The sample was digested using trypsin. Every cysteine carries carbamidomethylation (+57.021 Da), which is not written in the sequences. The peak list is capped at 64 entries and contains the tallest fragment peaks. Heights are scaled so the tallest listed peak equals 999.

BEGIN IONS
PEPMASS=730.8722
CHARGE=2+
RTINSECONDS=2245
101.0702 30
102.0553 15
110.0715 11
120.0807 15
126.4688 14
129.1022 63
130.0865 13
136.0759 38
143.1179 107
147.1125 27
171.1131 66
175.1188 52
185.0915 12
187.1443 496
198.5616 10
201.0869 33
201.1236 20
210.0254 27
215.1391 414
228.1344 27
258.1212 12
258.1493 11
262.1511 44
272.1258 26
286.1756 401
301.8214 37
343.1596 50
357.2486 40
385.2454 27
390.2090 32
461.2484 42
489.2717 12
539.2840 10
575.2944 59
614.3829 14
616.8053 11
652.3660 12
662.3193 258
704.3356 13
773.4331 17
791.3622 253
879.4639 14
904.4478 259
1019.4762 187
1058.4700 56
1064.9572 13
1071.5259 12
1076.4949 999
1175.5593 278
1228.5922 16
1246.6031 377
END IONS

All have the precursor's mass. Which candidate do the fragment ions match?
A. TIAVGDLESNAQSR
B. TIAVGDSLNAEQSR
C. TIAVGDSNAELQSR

Choice A, TIAVGDLESNAQSR.

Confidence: 99%
Identified fragments: 1076.4949 is y10, 187.1443 is a2, 215.1391 is b2, 286.1756 is b3, 1246.6031 is y12, 1175.5593 is y11, 904.4478 is y8, 662.3193 is y6, 791.3622 is y7, 1019.4762 is y9, 143.1179 is int(AV-CO), 171.1131 is int(AV), 575.2944 is y5, 175.1188 is y1, 343.1596 is int(AVGD), 262.1511 is y2, 461.2484 is y4, 357.2486 is a4, 390.2090 is y3, 101.0702 is immonium Q, 228.1344 is int(AVG), 385.2454 is b4, 272.1258 is int(VGD), 1228.5922 is y12-H2O, 102.0553 is immonium E, 1071.5259 is b11, 652.3660 is b7-H2O, 539.2840 is b6-H2O